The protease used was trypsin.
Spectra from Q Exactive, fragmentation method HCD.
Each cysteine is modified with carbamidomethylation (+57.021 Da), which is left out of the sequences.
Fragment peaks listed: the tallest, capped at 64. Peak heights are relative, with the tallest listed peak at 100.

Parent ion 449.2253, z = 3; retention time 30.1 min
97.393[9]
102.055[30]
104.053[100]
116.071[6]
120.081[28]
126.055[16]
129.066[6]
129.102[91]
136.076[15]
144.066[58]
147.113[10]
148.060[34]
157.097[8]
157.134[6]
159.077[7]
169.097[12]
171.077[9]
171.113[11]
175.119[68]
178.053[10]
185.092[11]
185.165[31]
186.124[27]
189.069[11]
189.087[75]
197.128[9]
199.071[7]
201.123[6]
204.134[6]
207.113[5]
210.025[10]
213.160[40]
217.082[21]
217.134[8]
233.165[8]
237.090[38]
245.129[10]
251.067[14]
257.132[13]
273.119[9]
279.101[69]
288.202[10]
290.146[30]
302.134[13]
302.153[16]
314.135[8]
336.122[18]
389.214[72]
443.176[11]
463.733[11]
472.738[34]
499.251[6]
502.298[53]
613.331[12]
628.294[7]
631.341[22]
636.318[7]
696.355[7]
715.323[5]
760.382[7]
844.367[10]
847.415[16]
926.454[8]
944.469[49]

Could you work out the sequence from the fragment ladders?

Precursor: m/z 449.2253; charge: 3+; neutral mass: 1344.654 Da.

y ladder as read from the C-terminus, with water plus a proton (19.018) as the base:
y1 175.119: +156.101 = R
y2 290.146: +115.027 = D
y3 389.214: +99.068 = V
y4 502.298: +113.084 = L/I
y5 631.341: +129.043 = E
y6 760.382: +129.041 = E
y7 847.415: +87.033 = S
y8 944.469: +97.054 = P
Last y ion to MH+: 401.19 = residues not identified by this step

b ions read from the N-terminal end; the starting point is a proton (1.007):
b2 217.082: +216.075 = possibly D + T, or E + S (order not shown)
b ion 499.251: +282.169 = residues not identified by this step
b ion 715.323: +216.072 = possibly D + T, or E + S (order not shown)
b ion 844.367: +129.044 = E

The complement of y 944.469 lies 185.12 from b 217.082: possibly G + K (order not shown)

That gives <gap 216.075><gap 185.12>PSEELVDR; these steps do not settle the rest. Read L as L or I.

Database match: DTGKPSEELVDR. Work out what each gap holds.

DT accounts for the 216.075 gap (calc. 216.075).
GK accounts for the 185.12 gap (calc. 185.116).
The peptide's calculated mass is 1344.652 Da.

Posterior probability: 99%
Assignments:
immonium E	102.055
y1	175.119
a2	189.087
b2-H2O	199.071
b2	217.082
y2-NH3	273.119
y2	290.146
PSE internal	314.135
y3	389.214
PSEE internal	443.176
y8-H2O++	463.733
y8++	472.738
b5	499.251
y4	502.298
y5-H2O	613.331
y5	631.341
b7	715.323
y6	760.382
b8	844.367
y7	847.415
y8-H2O	926.454
y8	944.469